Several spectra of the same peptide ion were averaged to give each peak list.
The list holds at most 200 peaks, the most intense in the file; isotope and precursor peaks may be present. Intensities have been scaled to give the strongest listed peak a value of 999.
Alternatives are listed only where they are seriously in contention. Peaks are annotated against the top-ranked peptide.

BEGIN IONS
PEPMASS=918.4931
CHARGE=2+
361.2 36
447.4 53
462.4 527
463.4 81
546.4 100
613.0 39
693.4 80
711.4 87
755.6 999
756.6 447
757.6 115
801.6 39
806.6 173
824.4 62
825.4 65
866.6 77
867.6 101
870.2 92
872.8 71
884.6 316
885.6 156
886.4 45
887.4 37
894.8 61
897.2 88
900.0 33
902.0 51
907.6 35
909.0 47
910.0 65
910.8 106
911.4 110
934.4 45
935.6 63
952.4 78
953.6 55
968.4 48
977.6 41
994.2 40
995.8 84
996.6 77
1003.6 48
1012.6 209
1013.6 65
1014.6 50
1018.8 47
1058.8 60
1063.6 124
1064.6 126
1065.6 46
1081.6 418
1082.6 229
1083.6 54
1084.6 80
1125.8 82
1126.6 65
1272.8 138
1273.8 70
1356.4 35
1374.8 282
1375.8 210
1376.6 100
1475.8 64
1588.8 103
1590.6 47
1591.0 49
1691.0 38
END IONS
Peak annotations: {"361.2": "y_3", "462.4": "y_4", "755.6": "y_7", "884.6": "y_8", "1012.6": "y_9", "1125.8": "y_10", "1272.8": "y_11", "801.6": "y_14++", "711.4": "b_6", "824.4": "b_7", "952.4": "b_8", "1081.6": "b_9", "1374.8": "b_12", "1475.8": "b_13", "1588.8": "b_14", "866.6": "y_8-H2O", "867.6": "y_8-NH3", "447.4": "b_4-H2O", "546.4": "b_5-H2O", "693.4": "b_6-H2O", "806.6": "b_7-H2O", "935.6": "b_8-NH3", "1063.6": "b_9-H2O", "1064.6": "b_9-NH3", "463.4": "y_4 M+1", "756.6": "y_7 M+1", "885.6": "y_8 M+1", "953.6": "b_8 M+1", "1013.6": "y_9 M+1", "1065.6": "b_9-NH3 M+1", "1082.6": "b_9 M+1", "1273.8": "y_11 M+1", "1375.8": "b_12 M+1"}
Putative peptide: SFTEVFIQEPPVTITK
Reliability: 0.99
Mods: none; Molecular formula: C86H134N18O26; Matched intensity: 73%; Order taken from the database: S1-F2, T3-V5, P10-V12, T15-K16

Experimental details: The sample comes from Danio rerio. Fragmentation was done with CID. Fragments were measured at unit resolution, so match them within 0.5 m/z.